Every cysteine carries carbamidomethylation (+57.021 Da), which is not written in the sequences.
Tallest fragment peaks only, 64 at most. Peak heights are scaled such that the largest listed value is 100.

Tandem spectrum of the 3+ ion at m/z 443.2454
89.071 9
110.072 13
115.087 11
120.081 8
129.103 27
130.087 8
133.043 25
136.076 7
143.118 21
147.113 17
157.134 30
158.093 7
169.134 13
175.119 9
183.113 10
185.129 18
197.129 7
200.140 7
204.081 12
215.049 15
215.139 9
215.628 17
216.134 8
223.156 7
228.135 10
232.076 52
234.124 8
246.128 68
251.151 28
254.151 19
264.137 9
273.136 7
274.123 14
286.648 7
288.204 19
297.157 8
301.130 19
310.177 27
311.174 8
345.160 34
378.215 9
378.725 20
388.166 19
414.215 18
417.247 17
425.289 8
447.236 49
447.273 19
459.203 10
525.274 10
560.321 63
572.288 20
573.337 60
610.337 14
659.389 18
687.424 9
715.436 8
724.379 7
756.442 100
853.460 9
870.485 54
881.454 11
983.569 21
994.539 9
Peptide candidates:
#1 IACINPVLHYK, confident, 99%
Chemical formula: C61H98N16O15S
Calculated monoisotopic mass: 1326.7118 Da
Mass error: +1.9 ppm
Intensity explained: 72%
Cleavages seen: 9 of 10
Neutral mass: 1326.714 Da
Order not fixed by the main ion series: I1-A2
Fragment annotation:
110.072  imm(H)
129.103  y(1)-H2O
130.087  y(1)-NH3
133.043  imm(C(cam))
136.076  imm(Y)
147.113  y(1)
157.134  a(2)
169.134  int PV-CO
185.129  b(2)
197.129  int PV
200.140  int IN-CO
204.081  int AC-CO
223.156  int LH-CO
228.135  int IN
232.076  int AC
246.128  int CI-CO
251.151  int LH
273.136  int HY-CO
274.123  int CI
301.130  int HY
310.177  y(2)
311.174  int NPV
345.160  b(3)
378.725  y(6) 2+
388.166  int CIN
414.215  int LHY
447.236  y(3)
447.273  int PVLH
459.203  int ACIN
560.321  y(4)
572.288  b(5)
610.337  int PVLHY
659.389  y(5)
756.442  y(6)
853.460  y(7)-NH3
870.485  y(7)
983.569  y(8)

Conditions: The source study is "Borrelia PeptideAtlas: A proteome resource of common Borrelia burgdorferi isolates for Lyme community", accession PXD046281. This one is from Borreliella burgdorferi. Recorded for this sample: run type: fraction series; strain: B31-5A4; extract: total proteome, high pH reversed-phase fractionation; fraction: fraction 13.